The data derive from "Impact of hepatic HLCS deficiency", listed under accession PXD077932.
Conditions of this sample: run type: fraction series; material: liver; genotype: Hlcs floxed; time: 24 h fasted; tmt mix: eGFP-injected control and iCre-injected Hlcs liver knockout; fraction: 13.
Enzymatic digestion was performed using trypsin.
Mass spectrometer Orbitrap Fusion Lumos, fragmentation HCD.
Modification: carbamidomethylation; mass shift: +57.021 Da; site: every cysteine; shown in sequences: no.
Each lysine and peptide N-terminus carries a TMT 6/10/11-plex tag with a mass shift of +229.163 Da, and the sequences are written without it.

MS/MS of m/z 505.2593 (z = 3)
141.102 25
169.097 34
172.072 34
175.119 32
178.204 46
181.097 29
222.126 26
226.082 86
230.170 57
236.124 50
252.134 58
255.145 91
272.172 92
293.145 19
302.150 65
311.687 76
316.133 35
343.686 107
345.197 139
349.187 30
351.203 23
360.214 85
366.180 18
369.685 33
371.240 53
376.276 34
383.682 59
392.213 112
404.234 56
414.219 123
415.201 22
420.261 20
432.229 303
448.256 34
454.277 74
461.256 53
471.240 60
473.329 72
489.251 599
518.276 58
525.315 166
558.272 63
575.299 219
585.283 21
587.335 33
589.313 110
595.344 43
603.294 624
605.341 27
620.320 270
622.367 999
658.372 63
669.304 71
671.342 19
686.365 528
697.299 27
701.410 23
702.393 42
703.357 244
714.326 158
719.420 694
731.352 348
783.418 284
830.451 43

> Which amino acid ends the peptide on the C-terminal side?
R, arginine.

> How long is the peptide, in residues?
Number of residues: 12.

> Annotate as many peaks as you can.
ion	m/z
y6-CH4SO	622.367
y7-CH4SO	719.420
b4	603.294
b3	489.251
y6	686.365
b5	731.352
b2	432.229
y7	783.418
a5	703.357
a4	575.299
y5-CH4SO	525.315
b5-NH3	714.326
b1	345.197
b2-H2O	414.219
y7++	392.213
y5	589.313
y6++	343.686
y2	272.172
y2-NH3	255.145
y7-CH4SO++	360.214
y6-CH4SO++	311.687
y4-CH4SO	454.277
b3-H2O	471.240
y4	518.276
intact tag	230.170
a2	404.234
a3	461.256
y3	371.240
internal PAM(ox)	316.133
internal PA	169.097
internal GN	172.072
y1	175.119
internal PA-CO	141.102
internal PAM(ox)V	415.201

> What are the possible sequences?
DSGNQPPAM(ox)VPR (99%)

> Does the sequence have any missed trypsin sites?
No, none.

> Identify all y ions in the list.
y1, y2, y3, y4, y5, y6 and y7.

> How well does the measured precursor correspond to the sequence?
From the calculated m/z, 505.2592, an error of +0.2 ppm follows.